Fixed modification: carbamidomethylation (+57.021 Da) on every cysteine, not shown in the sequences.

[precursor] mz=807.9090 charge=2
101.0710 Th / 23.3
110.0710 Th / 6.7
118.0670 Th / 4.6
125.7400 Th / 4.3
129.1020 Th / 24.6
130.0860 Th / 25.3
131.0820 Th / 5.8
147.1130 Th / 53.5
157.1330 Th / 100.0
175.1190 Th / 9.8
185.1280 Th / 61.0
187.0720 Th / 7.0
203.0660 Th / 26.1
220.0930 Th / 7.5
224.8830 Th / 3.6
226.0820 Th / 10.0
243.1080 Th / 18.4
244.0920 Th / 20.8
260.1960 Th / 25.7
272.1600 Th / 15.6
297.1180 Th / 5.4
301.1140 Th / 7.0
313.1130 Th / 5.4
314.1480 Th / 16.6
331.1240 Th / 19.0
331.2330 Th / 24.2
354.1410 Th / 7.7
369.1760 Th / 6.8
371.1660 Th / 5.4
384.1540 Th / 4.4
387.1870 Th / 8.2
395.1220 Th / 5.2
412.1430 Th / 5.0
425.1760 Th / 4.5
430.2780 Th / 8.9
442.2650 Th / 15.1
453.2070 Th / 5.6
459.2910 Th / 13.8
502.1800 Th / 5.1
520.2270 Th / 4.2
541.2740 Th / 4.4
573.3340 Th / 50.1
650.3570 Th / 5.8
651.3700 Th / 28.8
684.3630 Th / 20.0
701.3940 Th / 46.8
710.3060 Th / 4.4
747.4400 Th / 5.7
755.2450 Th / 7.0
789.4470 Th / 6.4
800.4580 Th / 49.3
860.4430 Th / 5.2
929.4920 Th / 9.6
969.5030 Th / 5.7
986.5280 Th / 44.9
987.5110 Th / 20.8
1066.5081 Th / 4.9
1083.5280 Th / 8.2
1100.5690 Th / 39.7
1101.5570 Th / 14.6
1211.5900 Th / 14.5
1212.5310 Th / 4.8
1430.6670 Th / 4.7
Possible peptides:
#1 ALSDQNGEVQNQAIK | 99%
Elemental formula: C66H111N21O26; Calculated mass: 1613.8009 Da; Intensity explained: 77%; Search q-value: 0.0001; Protein's organism: Neurospora crassa; Measured neutral mass: 1613.803 Da
Peaks accounted for: 157.1330 [a(2)], 185.1280 [b(2)], 147.1130 [y(1)], 573.3340 [y(5)], 800.4580 [y(7)], 701.3940 [y(6)], 986.5280 [y(9)], 1100.5690 [y(10)], 203.0660 [internal SD], 260.1960 [y(2)], 130.0860 [y(1)-NH3], 129.1020 [y(1)-H2O], 331.2330 [y(3)], 101.0710 [Q immonium], 244.0920 [internal DQ], 684.3630 [y(6)-NH3], 331.1240 [internal SDQ], 243.1080 [internal QN], 272.1600 [b(3)], 442.2650 [y(4)-NH3], 1211.5900 [y(11)-NH3], 459.2910 [y(4)], 929.4920 [y(8)], 387.1870 [b(4)], 1083.5280 [y(10)-NH3], 187.0720 [internal GE], 301.1140 [internal NGE], 369.1760 [b(4)-H2O], 969.5030 [y(9)-NH3], 313.1130 [internal SDQ-H2O], 371.1660 [internal QNQ], 1430.6670 [y(13)]

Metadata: The sample analysed here came from Neurospora crassa. Sample conditions: strain: FGSC 2489; genotype: wild type; medium: Vogel's salts, pre-grown on 2% sucrose; treatment: glucomannodextrins; dose: 2 mM; time: 2 minute. Protease for the digest: trypsin. Spectrometer: Q Exactive.